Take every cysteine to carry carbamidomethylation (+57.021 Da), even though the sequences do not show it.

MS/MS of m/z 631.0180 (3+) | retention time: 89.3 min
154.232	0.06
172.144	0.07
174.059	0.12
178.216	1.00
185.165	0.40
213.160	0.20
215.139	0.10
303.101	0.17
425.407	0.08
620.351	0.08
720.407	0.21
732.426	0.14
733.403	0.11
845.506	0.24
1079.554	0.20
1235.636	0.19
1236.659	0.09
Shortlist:
  VLLTTQGVDMISK[GG]MLK | 0.80
  VLLTTQGVDMISKMLK[GG] | 0.05
Taxon: Homo sapiens; Precursor neutral mass: 1890.032 Da
What each peak is for the first candidate:
* 185.165 = a2+
* 213.160 = b2+
* 720.407 = y5+
* 1079.554 = y8+
* 1235.636 = y10+

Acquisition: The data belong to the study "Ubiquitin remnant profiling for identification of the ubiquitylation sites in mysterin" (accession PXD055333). Species of origin: Homo sapiens. Conditions of this sample: strain: HEK293T; material: cells; genotype: mysterin wild type overexpression; extract: K-ε-GG ubiquitin remnant peptide enrichment. The digest was prepared with trypsin. How were the spectra acquired? On Orbitrap Fusion Lumos, using HCD.